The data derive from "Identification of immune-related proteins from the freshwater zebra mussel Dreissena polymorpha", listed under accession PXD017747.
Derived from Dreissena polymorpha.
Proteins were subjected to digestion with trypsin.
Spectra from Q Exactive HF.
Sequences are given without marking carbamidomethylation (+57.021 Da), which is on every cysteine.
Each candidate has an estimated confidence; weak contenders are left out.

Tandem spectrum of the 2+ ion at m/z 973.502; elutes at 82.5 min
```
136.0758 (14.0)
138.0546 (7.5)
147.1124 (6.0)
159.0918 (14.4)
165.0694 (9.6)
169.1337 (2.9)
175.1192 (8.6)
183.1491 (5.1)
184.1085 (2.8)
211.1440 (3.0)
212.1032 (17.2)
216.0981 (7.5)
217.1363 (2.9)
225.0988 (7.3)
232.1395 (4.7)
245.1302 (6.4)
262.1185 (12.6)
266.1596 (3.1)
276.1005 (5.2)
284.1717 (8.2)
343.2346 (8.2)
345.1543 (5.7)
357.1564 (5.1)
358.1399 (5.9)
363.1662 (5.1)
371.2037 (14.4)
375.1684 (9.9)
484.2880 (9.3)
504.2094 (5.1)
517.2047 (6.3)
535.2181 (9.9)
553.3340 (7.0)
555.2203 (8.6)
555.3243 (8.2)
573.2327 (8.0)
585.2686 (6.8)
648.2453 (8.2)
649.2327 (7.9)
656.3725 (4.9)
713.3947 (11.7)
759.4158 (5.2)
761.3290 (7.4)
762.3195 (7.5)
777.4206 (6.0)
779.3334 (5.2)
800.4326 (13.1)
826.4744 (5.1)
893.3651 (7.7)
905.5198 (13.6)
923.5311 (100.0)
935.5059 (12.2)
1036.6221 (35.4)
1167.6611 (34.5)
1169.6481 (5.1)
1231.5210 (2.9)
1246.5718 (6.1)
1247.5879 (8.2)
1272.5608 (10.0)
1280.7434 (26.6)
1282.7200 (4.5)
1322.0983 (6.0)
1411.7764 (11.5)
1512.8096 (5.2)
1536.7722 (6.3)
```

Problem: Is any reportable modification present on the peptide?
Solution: The answer is no.

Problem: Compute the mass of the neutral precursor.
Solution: 1944.989 Da, from (m/z − 1.00728) × 2.

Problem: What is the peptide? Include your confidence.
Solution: GDFNTMLMLPLGTALSHK
How sure: very strong, 99%
Other possibilities: nothing close

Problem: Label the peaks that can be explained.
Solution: 147.1124 = y1; 284.1717 = y2; 371.2037 = y3; 484.2880 = y4; 555.3243 = y5; 656.3725 = y6; 713.3947 = y7; 826.4744 = y8; 923.5311 = y9; 1036.6221 = y10; 1167.6611 = y11; 1280.7434 = y12; 1411.7764 = y13; 1512.8096 = y14; 535.2181 = b5; 779.3334 = b7; 266.1596 = y2-H2O; 905.5198 = y9-H2O; 517.2047 = b5-H2O; 648.2453 = b6-H2O; 649.2327 = b6-NH3; 761.3290 = b7-H2O; 762.3195 = b7-NH3; 893.3651 = b8-NH3; 183.1491 = internal LP-CO; 211.1440 = internal LP; 216.0981 = internal NT; 217.1363 = internal ML-CO; 225.0988 = internal SH; 245.1302 = internal ML; 262.1185 = internal FN; 345.1543 = internal FNT-H2O; 363.1662 = internal FNT; 553.3340 = internal PLGTAL

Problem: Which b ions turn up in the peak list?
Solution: b5 and b7.

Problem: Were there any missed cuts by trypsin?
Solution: None.

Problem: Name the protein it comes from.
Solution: Vitellogenin domain-containing protein (DPMN_192633, A0A9D4BFA6), residues 453 to 470.